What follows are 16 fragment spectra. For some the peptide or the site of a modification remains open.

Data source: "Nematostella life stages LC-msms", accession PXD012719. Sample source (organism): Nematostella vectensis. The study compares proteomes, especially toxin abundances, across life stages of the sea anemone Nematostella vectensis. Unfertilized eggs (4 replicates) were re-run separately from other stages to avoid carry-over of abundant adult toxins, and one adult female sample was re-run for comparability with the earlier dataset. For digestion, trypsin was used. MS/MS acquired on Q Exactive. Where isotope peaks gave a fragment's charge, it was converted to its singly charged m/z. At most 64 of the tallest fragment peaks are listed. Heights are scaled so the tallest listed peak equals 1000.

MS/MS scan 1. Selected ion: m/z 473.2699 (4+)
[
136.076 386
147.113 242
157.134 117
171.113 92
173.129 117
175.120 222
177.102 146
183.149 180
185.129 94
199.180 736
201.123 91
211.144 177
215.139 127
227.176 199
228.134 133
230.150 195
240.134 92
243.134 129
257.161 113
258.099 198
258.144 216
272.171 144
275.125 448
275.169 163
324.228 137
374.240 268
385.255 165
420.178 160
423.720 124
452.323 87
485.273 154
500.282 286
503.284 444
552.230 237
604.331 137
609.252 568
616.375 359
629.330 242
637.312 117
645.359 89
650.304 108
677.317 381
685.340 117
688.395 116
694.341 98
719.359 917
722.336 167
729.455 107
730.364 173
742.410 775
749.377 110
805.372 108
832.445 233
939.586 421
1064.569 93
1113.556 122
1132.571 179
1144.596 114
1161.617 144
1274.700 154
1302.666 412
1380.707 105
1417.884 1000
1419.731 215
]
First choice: HHYNGITKPLLLEVQK - 0.99
Theoretical neutral mass: 1889.0523 Da
Precursor mass error: -1.0 ppm
Bonds covered: 11 of 15
Assigned peaks:
147.11,y1
275.17,y2
374.24,y3
503.28,y4
729.46,y6
939.59,y8
275.13,b2
552.23,b4
609.25,b5
722.34,b6
1161.62,b10
1274.70,b11
257.16,y2-18
258.14,y2-17
485.27,y4-18
420.18,b3-18
805.37,b7-18
1144.60,b10-17
694.34,a6
324.23,internal PLL
452.32,internal KPLL
136.08,Imm-Y

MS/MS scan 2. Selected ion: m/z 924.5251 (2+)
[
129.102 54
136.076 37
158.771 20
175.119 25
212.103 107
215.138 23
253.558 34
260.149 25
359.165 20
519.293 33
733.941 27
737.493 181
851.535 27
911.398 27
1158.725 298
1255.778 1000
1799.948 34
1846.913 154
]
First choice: FSFPNPPPLNPPILGLK - 0.90
Theoretical neutral mass: 1847.0345 Da
Precursor mass error: +0.6 ppm
Bonds covered: 5 of 16
Assigned peaks:
737.49,y7
851.54,y8
1158.73,y11
1255.78,y12
733.94,y14(2+)
129.10,y1-18
212.10,internal PN
519.29,internal PPPLN

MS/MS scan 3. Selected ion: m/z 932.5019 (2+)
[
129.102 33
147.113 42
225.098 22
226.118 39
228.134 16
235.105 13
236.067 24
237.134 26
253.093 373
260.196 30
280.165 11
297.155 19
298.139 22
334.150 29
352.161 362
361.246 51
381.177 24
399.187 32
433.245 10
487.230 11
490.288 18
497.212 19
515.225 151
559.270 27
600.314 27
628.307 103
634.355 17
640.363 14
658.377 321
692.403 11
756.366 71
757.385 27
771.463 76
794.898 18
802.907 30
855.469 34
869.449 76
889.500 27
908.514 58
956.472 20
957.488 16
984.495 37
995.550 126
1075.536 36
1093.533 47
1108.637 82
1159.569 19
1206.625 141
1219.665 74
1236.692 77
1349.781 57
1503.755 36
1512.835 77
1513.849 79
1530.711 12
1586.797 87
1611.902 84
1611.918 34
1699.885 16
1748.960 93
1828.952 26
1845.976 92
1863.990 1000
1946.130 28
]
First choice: DHVYLQLSHLPAETLK - 0.99
Theoretical neutral mass: 1862.9890 Da
Precursor mass error: +0.1 ppm
Bonds covered: 14 of 15
Assigned peaks:
147.11,y1
260.20,y2
361.25,y3
490.29,y4
658.38,y6
771.46,y7
908.51,y8
995.55,y9
1108.64,y10
1236.69,y11
1349.78,y12
1512.84,y13
1611.92,y14
1748.96,y15
253.09,b2
352.16,b3
515.23,b4
628.31,b5
756.37,b6
869.45,b7
956.47,b8
1093.53,b9
1206.63,b10
1503.76,b13
802.91,b14(2+)
129.10,y1-18
640.36,y6-18
1219.67,y11-17
334.15,b3-18
497.21,b4-18
1075.54,b9-18
1586.80,b14-18
1699.89,b15-18
225.10,a2
487.23,a4
600.31,a5
1863.99,prec
237.13,internal HV
298.14,internal PAE
399.19,internal PAET
1513.85,y13 isotope

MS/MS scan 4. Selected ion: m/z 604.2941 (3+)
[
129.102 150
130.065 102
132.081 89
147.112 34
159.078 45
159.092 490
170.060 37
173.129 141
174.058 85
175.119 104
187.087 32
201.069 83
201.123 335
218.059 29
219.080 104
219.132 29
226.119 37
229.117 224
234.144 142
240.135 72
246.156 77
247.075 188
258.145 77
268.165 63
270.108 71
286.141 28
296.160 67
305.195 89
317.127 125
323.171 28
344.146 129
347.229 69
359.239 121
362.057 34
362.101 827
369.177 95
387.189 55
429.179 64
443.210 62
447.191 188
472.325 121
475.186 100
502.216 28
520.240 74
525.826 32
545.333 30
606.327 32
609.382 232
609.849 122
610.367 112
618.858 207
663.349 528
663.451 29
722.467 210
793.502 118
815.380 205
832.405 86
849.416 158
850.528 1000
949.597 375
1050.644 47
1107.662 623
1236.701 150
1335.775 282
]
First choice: (ac)-ASLEKEDFWGC(cam)VLSK - 0.99
Theoretical neutral mass: 1809.8607 Da
Precursor mass error: -0.1 ppm
Bonds covered: 8 of 14
Assigned peaks:
147.11,y1
234.14,y2
347.23,y3
606.33,y5
663.35,y6
849.42,y7
443.21,b4
815.38,b7
129.10,y1-18
323.17,y6-18(2+)
832.41,y7-17
296.16,b3-18
159.09,Imm-W

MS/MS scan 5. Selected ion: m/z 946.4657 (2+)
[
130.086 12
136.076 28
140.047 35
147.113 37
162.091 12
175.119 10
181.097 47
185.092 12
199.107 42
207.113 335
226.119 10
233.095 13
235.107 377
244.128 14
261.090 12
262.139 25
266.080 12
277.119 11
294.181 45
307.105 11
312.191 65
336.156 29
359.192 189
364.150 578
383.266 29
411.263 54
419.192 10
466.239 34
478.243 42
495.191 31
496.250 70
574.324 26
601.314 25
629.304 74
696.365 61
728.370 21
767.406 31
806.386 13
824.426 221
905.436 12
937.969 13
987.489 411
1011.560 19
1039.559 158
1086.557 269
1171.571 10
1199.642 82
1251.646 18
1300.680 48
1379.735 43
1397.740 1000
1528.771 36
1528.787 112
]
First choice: SFEMPTLVYGASLHPDK - 0.99
Theoretical neutral mass: 1890.9186 Da
Precursor mass error: -0.9 ppm
Bonds covered: 14 of 16
Assigned peaks:
147.11,y1
262.14,y2
359.19,y3
496.25,y4
696.37,y6
767.41,y7
824.43,y8
987.49,y9
1086.56,y10
1199.64,y11
1300.68,y12
1397.74,y13
1528.79,y14
235.11,b2
364.15,b3
495.19,b4
905.44,b8
130.09,y1-17
244.13,y2-18
478.24,y4-18
1379.74,y13-18
207.11,a2
336.16,a3
181.10,internal PT-18
199.11,internal PT
233.10,internal EM-28
261.09,internal EM
277.12,internal FE
294.18,internal PTL-18
312.19,internal PTL
411.26,internal PTLV
574.32,internal PTLVY
136.08,Imm-Y

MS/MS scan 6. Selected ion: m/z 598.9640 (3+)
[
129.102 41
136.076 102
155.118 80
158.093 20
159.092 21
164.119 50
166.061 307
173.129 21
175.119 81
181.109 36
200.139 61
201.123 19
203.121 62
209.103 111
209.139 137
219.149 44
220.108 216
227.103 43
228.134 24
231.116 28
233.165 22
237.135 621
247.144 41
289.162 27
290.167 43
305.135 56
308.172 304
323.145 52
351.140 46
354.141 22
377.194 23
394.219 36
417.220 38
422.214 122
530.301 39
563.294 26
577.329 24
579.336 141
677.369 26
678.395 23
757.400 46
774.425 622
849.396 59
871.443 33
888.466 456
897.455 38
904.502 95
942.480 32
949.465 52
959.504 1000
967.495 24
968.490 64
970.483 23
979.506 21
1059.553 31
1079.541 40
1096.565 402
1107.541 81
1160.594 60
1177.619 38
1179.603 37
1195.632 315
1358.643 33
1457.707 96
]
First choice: QQNIEDYPEVPAHVR - 0.90
Theoretical neutral mass: 1793.8697 Da
Precursor mass error: +0.3 ppm
Bonds covered: 4 of 14
Assigned peaks:
175.12,y1
579.34,y5
290.17,y5(2+)
678.40,y6
904.50,y8
158.09,y1-17
394.22,y3-17
354.14,b3-17
136.08,Imm-Y

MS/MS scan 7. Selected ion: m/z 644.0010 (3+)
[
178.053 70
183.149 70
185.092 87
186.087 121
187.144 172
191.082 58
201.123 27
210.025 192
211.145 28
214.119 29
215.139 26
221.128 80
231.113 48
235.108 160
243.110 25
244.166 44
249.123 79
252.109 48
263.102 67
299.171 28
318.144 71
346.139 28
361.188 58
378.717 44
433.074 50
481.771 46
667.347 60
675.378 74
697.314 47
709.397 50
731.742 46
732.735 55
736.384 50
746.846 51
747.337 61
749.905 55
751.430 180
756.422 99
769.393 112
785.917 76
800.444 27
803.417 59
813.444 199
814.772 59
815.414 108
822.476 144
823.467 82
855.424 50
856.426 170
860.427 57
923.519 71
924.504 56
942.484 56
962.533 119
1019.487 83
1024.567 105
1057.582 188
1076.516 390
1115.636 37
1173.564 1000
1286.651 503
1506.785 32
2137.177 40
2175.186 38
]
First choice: GAGVDSLGFAIEGPAQAEIK - 0.60; none of these - 0.40
Assigned peaks:
756.42,y7
378.72,y7(2+)
813.44,y8
942.48,y9
186.09,b3

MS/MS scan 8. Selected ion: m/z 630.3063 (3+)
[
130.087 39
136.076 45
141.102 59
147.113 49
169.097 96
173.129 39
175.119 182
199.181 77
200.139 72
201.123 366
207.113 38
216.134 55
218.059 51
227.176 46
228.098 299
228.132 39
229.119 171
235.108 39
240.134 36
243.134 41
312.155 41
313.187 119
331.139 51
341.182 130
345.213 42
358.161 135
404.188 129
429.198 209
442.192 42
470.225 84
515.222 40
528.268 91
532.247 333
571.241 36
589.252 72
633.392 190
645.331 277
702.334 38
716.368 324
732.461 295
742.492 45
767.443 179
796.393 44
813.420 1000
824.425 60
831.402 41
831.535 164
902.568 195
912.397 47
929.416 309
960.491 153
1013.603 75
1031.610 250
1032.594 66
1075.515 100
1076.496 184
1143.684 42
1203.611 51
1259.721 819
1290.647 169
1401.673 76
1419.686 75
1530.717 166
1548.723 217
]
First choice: (ac)-ANLEESKDFPALQNDR - 0.99
Theoretical neutral mass: 1887.8963 Da
Precursor mass error: +0.4 ppm
Bonds covered: 13 of 15
Assigned peaks:
175.12,y1
404.19,y3
532.25,y4
645.33,y5
716.37,y6
813.42,y7
960.49,y8
1075.52,y9
1203.61,y10
1290.65,y11
1419.69,y12
1548.72,y13
831.40,y14(2+)
228.10,b2
341.18,b3
470.23,b4
929.42,b8
1076.50,b9
515.22,y4-17
1401.67,y12-18
1530.72,y13-18
912.40,b8-17
313.19,a3
141.10,internal PA-28
169.10,internal PA
216.13,internal SK
243.13,internal LE

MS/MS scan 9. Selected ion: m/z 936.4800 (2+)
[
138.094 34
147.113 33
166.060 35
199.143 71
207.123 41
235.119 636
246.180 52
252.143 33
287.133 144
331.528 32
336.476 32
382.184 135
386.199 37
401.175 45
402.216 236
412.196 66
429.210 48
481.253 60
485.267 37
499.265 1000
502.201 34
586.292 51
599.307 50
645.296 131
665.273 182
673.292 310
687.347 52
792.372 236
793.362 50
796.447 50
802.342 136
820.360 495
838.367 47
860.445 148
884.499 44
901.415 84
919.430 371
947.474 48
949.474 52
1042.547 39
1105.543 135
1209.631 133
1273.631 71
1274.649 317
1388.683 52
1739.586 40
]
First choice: VVTGQNPASASPM(ox)GEAIVK - 0.90
Theoretical neutral mass: 1870.9459 Da
Precursor mass error: -0.2 ppm
Bonds covered: 8 of 18
Assigned peaks:
147.11,y1
246.18,y2
860.45,y8
947.47,y9
1105.54,y11
1273.63,y13
199.14,b2
485.27,b5
599.31,b6
796.45,y8-64
1209.63,y13-64

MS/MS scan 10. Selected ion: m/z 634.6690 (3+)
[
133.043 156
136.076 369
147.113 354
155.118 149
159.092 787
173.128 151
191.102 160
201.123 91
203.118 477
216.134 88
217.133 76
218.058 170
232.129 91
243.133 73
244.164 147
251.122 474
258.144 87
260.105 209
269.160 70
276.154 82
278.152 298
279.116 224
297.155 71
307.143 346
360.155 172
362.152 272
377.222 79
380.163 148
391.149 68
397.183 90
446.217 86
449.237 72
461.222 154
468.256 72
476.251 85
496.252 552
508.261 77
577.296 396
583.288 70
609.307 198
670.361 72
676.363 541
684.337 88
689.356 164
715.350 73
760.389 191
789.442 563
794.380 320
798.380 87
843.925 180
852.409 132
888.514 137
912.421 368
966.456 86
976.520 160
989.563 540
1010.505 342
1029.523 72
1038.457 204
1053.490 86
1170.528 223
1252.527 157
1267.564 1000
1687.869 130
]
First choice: SKALQDLSADLAAARDEK - 0.90
Theoretical neutral mass: 1900.9854 Da
Precursor mass error: -0.1 ppm
Bonds covered: 6 of 17
Assigned peaks:
147.11,y1
276.15,y2
689.36,y6
760.39,y7
843.93,y16(2+)
216.13,b2
1029.52,b10
258.14,y2-18
269.16,b3-18
449.24,b9-17(2+)

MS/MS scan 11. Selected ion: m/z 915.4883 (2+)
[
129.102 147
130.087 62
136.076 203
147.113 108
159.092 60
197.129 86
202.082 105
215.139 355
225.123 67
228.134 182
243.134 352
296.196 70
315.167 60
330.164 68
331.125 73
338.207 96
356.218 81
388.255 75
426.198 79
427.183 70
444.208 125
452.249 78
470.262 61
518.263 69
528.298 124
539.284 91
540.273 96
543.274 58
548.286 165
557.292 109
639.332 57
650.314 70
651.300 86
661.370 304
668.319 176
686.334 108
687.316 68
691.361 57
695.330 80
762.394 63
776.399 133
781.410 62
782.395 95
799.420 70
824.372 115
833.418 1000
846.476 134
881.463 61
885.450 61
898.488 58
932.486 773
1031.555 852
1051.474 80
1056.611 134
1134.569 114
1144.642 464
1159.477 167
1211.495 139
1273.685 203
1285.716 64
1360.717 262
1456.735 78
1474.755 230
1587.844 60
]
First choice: EILNSEIVVGDLC(cam)QIK - 0.99
Theoretical neutral mass: 1828.9605 Da
Precursor mass error: +0.9 ppm
Bonds covered: 13 of 15
Assigned peaks:
147.11,y1
388.26,y3
548.29,y4
661.37,y5
776.40,y6
833.42,y7
932.49,y8
1031.56,y9
1144.64,y10
1273.69,y11
1360.72,y12
1474.76,y13
1587.84,y14
243.13,b2
356.22,b3
470.26,b4
557.29,b5
686.33,b6
799.42,b7
898.49,b8
129.10,y1-18
130.09,y1-17
1456.74,y13-18
225.12,b2-18
338.21,b3-18
452.25,b4-18
539.28,b5-18
668.32,b6-18
781.41,b7-18
782.40,b7-17
881.46,b8-17
215.14,a2
202.08,internal NS
228.13,internal LN
315.17,internal LNS
330.16,internal SEI
331.13,internal NSE
444.21,internal LNSE

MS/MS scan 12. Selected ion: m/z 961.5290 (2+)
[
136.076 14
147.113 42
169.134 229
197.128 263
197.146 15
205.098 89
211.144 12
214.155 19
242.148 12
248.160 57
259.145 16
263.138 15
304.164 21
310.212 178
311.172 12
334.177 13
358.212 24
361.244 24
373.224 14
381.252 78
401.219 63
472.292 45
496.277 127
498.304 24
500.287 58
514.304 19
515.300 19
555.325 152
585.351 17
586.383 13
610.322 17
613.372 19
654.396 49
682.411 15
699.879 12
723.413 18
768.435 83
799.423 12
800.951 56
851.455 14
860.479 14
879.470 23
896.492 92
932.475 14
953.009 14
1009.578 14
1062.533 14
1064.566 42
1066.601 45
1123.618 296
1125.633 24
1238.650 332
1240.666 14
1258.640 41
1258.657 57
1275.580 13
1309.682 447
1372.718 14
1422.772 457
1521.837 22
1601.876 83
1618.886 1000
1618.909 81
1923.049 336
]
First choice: FGVPVLADGGIQNVGHITK - 0.99
Theoretical neutral mass: 1921.0421 Da
Precursor mass error: +0.7 ppm
Bonds covered: 17 of 18
Assigned peaks:
147.11,y1
248.16,y2
361.24,y3
498.30,y4
555.33,y5
654.40,y6
768.44,y7
896.49,y8
1009.58,y9
1066.60,y10
1123.62,y11
1238.65,y12
1309.68,y13
1422.77,y14
1521.84,y15
1618.89,y16
205.10,b2
304.16,b3
401.22,b4
500.29,b5
613.37,b6
879.47,y8-17
1601.88,y16-17
800.95,y16-18(2+)
373.22,a4
472.29,a5
953.01,prec-17(2+)
169.13,internal VP-28
197.13,internal VP
214.16,internal IQ-28
242.15,internal IQ
310.21,internal PVL
381.25,internal PVLA
496.28,internal PVLAD

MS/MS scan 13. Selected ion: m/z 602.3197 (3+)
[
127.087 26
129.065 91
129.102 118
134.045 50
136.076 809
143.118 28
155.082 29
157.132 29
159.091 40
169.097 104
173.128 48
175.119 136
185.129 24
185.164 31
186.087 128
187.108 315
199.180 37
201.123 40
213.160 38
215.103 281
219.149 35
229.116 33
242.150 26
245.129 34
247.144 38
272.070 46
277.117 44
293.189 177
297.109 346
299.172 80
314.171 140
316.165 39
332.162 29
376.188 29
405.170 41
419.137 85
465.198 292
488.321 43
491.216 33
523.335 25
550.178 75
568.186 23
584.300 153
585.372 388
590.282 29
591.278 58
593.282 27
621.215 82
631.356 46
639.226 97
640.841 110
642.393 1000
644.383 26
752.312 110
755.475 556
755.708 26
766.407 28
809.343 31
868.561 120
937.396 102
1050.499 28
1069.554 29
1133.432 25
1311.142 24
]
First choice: EC(cam)FMALGQLLGPSILR - 0.99
Theoretical neutral mass: 1803.9375 Da
Precursor mass error: -0.2 ppm
Bonds covered: 10 of 15
Assigned peaks:
175.12,y1
488.32,y4
585.37,y5
293.19,y5(2+)
642.39,y6
755.48,y7
868.56,y8
568.19,b4
639.23,b5
752.31,b6
809.34,b7
937.40,b8
272.07,b2-18
419.14,b3-18
550.18,b4-18
621.22,b5-18
127.09,internal GP-28
155.08,internal GP
157.13,internal AL-28
173.13,internal SI-28
185.13,internal AL
186.09,internal GQ
201.12,internal SI
242.15,internal QL
299.17,internal LGQ

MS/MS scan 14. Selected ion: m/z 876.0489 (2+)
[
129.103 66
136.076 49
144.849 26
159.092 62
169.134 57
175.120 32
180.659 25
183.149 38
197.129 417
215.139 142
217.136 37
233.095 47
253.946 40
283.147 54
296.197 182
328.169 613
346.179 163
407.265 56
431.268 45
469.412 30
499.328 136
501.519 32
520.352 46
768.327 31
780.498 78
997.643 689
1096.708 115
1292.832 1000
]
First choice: ITMLPVVPPIVLFLAK - 0.90
Theoretical neutral mass: 1750.0831 Da
Precursor mass error: +0.1 ppm
Bonds covered: 5 of 15
Assigned peaks:
997.64,y9
499.33,y9(2+)
1096.71,y10
1292.83,y12
215.14,b2
346.18,b3
129.10,y1-18
197.13,b2-18
328.17,b3-18
233.10,internal TM
296.20,internal PVV
407.27,internal VPPI
520.35,internal PPIVL

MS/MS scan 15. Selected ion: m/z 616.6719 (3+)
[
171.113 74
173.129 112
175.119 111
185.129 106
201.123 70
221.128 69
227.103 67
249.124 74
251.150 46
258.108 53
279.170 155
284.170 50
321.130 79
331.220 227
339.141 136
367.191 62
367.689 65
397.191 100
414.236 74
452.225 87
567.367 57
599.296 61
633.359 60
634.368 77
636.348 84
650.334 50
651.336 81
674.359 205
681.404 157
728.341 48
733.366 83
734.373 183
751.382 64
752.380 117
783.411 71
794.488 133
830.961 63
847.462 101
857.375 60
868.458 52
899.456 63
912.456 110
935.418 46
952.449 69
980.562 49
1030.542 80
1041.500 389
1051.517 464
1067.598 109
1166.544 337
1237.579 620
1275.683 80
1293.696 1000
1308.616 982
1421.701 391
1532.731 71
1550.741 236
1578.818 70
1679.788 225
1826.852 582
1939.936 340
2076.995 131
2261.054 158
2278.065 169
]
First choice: LGVDGLPESWLNGLLHK - 0.99
Theoretical neutral mass: 1846.9941 Da
Precursor mass error: -0.1 ppm
Bonds covered: 9 of 16
Assigned peaks:
284.17,y2
567.37,y5
681.40,y6
794.49,y7
980.56,y8
1067.60,y9
1293.70,y11
1578.82,y14
171.11,b2
868.46,b9
1275.68,y11-18
367.19,b4-18
634.37,b7-18

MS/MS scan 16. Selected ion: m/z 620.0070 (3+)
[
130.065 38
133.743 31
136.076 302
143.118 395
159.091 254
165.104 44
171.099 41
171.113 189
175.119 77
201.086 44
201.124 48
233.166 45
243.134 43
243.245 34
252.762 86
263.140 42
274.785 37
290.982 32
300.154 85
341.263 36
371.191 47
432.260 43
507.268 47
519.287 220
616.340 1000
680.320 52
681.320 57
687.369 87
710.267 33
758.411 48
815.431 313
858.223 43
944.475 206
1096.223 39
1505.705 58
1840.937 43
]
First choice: GLEAVLAFLEGAAPSISGR - 0.99
Theoretical neutral mass: 1856.9996 Da
Precursor mass error: -0.2 ppm
Bonds covered: 11 of 18
Assigned peaks:
175.12,y1
432.26,y4
519.29,y5
616.34,y6
687.37,y7
758.41,y8
815.43,y9
944.48,y10
171.11,b2
300.15,b3
371.19,b4
143.12,a2
201.09,internal EA
201.12,internal SI
243.13,internal LE